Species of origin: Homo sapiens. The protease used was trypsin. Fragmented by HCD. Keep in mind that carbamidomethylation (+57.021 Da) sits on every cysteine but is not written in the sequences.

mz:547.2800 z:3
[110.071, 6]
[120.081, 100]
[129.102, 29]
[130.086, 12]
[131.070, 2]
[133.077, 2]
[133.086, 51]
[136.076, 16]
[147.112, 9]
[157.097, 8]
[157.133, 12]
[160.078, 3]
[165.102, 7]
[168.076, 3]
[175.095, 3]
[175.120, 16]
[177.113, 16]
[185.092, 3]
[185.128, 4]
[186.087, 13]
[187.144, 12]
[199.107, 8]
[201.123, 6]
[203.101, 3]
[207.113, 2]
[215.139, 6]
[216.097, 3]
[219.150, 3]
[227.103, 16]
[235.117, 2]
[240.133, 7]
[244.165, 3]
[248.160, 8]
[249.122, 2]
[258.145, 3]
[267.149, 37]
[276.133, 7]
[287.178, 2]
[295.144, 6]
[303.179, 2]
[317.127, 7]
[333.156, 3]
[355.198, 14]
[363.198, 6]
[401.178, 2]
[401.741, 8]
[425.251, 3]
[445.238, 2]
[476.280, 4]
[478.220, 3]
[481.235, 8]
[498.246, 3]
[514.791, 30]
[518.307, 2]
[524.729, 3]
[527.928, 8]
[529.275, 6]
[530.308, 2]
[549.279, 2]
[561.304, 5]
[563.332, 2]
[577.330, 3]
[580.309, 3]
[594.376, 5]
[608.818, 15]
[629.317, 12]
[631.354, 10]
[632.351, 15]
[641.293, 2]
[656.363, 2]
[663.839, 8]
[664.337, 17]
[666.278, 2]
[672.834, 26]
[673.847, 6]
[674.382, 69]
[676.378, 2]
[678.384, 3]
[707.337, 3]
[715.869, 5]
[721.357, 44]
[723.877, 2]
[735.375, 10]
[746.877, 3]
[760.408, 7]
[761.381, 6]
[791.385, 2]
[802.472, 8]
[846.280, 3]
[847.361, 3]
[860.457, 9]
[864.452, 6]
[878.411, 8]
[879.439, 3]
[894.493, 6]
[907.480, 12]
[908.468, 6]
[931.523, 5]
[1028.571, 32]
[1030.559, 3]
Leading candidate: FFQGMPEKPTTTVR as its M+1 isotope
Conf.: 60%
Alternative assignments: FFQ[Deamidated]GMPEKPTTTVR 30%
Species: Homo sapiens
Precursor neutral mass: 1638.818 Da (M+1 peak)
Ion assignments for the leading candidate: y1 +R (175.120), y4 +TTV (476.280), y5 +T (577.330), y6 +P (674.382), y7 +K (802.472), y7^2 (401.741), y8 +E (931.523), y9 +P (1028.571), y9^2 (514.791), y10^2 +M (580.309), y11^2 +G (608.818), b2 +FF (295.144), y6-H2O (656.363), y12-H2O^2 (663.839), y12-NH3^2 (664.337), a2 (267.149), internal QGM (317.127), internal FQG (333.156), internal PEK (355.198), immonium F (120.081)